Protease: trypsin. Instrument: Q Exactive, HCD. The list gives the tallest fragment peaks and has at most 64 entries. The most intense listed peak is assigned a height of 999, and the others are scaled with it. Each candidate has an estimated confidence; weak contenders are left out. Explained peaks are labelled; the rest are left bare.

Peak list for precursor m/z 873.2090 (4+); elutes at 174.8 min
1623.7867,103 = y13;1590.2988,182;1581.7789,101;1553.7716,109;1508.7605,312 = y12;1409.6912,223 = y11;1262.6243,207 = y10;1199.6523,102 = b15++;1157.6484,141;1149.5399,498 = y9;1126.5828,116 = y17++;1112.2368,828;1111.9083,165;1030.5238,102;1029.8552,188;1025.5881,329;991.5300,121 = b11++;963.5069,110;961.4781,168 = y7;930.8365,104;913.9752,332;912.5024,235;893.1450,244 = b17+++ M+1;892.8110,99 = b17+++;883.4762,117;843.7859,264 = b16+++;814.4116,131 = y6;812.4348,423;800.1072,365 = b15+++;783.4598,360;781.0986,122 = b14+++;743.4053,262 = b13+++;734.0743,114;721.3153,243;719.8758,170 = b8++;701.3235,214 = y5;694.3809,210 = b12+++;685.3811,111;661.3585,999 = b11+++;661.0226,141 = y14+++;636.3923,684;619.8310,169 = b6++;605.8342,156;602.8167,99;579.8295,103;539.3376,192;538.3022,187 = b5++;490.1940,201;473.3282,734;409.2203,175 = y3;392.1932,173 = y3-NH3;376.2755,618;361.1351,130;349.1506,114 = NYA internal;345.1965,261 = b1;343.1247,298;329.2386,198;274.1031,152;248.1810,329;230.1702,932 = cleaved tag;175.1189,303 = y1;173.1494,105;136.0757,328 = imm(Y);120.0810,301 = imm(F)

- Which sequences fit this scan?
  * (tmt)-DVC(cam)K(tmt)NYAEAK(tmt)DVFLGMFLYEYAR	0.99

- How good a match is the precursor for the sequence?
  With a calculated m/z of 873.2093, the error comes to -0.3 ppm.

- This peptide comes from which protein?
  Albumin (ALB, P02768), residues 338 to 360.